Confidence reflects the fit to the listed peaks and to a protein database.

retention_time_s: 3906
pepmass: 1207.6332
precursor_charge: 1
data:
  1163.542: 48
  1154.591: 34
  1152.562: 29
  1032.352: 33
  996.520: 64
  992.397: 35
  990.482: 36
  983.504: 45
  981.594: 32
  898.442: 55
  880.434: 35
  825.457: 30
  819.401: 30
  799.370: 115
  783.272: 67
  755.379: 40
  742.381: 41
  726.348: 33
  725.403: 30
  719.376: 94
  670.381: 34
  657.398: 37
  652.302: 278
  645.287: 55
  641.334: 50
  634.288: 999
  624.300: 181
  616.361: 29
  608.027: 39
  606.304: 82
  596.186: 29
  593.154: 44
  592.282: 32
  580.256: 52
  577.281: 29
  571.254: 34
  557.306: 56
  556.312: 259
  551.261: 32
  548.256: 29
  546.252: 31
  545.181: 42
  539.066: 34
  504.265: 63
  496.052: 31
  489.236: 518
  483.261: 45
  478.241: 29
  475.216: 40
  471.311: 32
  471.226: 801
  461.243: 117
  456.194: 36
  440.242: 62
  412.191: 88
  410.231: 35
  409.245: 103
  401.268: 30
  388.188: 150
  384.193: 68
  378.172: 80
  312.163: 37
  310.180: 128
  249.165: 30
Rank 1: (pyro)-QIYTYFVYK
Reliability: 0.90
Lower-ranked matches: none found
Modifications: cyclisation to pyroglutamate on the N-terminus | Error: +24.7 ppm | Intensity explained: 68% | Backbone bonds with an ion: 6 of 8 | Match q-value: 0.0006 | Source protein: Translocation protein SEC63 homolog (SEC63, Q9UGP8) | Organism: Homo sapiens | Measured neutral mass: 1206.626 Da
Assigned peaks: 310.180 y2, 388.188 b3, 409.245 y3, 412.191 internal TYF, 461.243 a4, 471.226 b4-H2O, 489.236 b4, 556.312 y4, 557.306 y4 M+1, 624.300 a5, 634.288 b5-H2O, 652.302 b5, 719.376 y5, 799.370 b6, 880.434 b7-H2O, 898.442 b7, 983.504 y7

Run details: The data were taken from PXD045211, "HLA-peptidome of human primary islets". The biological material was derived from Homo sapiens. The sample: material: pancreatic islets; clinical group: non-diabetic donor; treatment: none (untreated); extract: HLA class I-bound peptides (W6/32 immunoprecipitation). Take into account that no protease digestion was applied to these peptides. Recorded on timsTOF SCP.